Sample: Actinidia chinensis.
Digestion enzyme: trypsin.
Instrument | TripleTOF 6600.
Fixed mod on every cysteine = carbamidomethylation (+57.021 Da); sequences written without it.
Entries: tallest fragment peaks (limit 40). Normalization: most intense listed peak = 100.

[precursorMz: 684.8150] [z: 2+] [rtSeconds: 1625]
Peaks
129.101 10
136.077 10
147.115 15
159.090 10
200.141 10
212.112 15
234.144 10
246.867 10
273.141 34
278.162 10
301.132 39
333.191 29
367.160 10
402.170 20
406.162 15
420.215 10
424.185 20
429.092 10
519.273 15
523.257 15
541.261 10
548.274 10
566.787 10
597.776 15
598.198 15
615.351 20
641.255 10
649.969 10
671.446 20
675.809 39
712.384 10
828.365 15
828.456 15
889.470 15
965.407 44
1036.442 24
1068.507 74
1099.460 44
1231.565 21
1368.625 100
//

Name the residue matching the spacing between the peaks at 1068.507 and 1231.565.
They sit 163.058 apart, and that matches tyrosine (Y) (residue mass 163.063).

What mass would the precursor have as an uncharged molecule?
M = (m/z − 1.00728) × 2 = 1367.615 Da.

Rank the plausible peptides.
  HYTAYDVDAWK	almost certain, 99%

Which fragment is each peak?
136.077: imm(Y)
147.115: y1
159.090: imm(W)
273.141: a2
301.132: b2
333.191: y2
402.170: b3
675.809: precursor-H2O++
965.407: b8
1036.442: b9
1068.507: y9
1231.565: y10
1368.625: precursor

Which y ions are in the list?
y1, y2, y9 and y10.